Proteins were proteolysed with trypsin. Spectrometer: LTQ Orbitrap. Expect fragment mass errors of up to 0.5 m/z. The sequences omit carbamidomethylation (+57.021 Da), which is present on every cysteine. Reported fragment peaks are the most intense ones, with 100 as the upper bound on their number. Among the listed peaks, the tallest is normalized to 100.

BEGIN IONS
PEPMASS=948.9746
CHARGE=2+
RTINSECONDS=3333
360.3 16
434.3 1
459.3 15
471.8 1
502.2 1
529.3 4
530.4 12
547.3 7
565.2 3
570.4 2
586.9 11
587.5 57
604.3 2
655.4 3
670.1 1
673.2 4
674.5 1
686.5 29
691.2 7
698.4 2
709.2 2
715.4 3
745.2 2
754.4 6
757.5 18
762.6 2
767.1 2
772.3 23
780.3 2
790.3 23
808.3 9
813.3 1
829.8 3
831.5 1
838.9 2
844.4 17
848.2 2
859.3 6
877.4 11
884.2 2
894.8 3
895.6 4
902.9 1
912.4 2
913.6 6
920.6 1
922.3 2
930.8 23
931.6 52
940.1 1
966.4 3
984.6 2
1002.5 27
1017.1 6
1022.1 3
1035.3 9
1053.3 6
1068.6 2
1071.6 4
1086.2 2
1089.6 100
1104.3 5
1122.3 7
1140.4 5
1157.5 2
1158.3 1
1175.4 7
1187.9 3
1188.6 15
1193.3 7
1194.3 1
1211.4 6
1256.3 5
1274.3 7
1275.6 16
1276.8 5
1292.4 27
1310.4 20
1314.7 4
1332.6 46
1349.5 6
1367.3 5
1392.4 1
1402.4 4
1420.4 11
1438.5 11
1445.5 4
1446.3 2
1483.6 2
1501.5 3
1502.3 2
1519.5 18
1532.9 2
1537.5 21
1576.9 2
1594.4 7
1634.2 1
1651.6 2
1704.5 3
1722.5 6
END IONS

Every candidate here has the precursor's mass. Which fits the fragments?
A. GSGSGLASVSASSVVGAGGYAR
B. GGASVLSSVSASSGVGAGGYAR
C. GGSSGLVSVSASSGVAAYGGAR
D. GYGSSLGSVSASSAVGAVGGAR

The answer is D. How many b and y ions does each candidate match? 10 for A, 6 for B, 12 for C and 34 for D.

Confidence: 99%
Explained peaks: {"360.3": "y(4)+", "459.3": "y(5)+", "530.4": "y(6)+", "587.5": "y(7)+", "686.5": "y(8)+", "757.5": "y(9)+", "844.4": "y(10)+", "931.6": "y(11)+", "1002.5": "y(12)+", "1089.6": "y(13)+", "1188.6": "y(14)+", "1275.6": "y(15)+", "1332.6": "y(16)+", "1532.9": "y(18)+", "767.1": "y(18)++", "565.2": "b(6)+", "808.3": "b(9)+", "895.6": "b(10)+", "966.4": "b(11)+", "1053.3": "b(12)+", "1140.4": "b(13)+", "1211.4": "b(14)+", "1310.4": "b(15)+", "1438.5": "b(17)+", "1537.5": "b(18)+", "570.4": "y(7)-NH3+", "913.6": "y(11)-H2O+", "1071.6": "y(13)-H2O+", "1314.7": "y(16)-H2O+", "547.3": "b(6)-H2O+", "604.3": "b(7)-H2O+", "691.2": "b(8)-H2O+", "790.3": "b(9)-H2O+", "877.4": "b(10)-H2O+", "1035.3": "b(12)-H2O+", "1292.4": "b(15)-H2O+", "1576.9": "b(19)-H2O+", "780.3": "a(9)+", "1276.8": "y(15)+ 13C"}